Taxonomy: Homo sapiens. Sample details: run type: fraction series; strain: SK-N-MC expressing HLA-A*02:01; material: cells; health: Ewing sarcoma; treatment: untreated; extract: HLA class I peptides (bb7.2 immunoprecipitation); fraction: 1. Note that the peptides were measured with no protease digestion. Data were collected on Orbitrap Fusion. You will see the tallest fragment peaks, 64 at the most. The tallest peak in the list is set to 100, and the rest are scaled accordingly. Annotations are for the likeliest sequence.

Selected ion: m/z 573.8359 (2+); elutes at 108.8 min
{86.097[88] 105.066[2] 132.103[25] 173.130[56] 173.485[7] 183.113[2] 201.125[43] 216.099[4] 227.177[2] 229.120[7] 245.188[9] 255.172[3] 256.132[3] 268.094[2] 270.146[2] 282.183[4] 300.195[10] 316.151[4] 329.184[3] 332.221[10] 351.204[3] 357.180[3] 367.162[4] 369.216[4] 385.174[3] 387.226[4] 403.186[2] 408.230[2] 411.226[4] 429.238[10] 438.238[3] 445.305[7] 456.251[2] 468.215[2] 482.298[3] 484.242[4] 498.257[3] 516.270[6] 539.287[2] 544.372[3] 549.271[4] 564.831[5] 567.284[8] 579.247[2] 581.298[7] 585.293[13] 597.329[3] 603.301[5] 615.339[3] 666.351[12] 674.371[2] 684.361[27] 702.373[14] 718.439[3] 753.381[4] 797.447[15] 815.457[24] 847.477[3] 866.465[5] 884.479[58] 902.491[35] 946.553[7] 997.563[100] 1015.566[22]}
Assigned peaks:
132.103: y1
245.188: y2
332.221: y3
445.305: y4
544.372: y5
718.439: y7
847.477: y8
946.553: y9
201.125: b2
300.195: b3
429.238: b4
516.270: b5
603.301: b6
702.373: b7
815.457: b8
902.491: b9
1015.566: b10
227.177: y2-H2O
183.113: b2-H2O
282.183: b3-H2O
411.226: b4-H2O
498.257: b5-H2O
585.293: b6-H2O
684.361: b7-H2O
797.447: b8-H2O
884.479: b9-H2O
997.563: b10-H2O
173.130: a2
564.831: precursor-H2O(2+)
229.120: internal VE
316.151: internal VES
387.226: internal SSVI
403.186: internal VESS
86.097: imm L/I
Possible sequences: {"SIVESSVISLL": "99%"}
Elemental formula: C51H91N11O18; Mass error: +2.5 ppm; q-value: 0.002; Protein's organism: Homo sapiens; Measured neutral mass: 1145.657 Da; Stretches of unproven order: S1-I2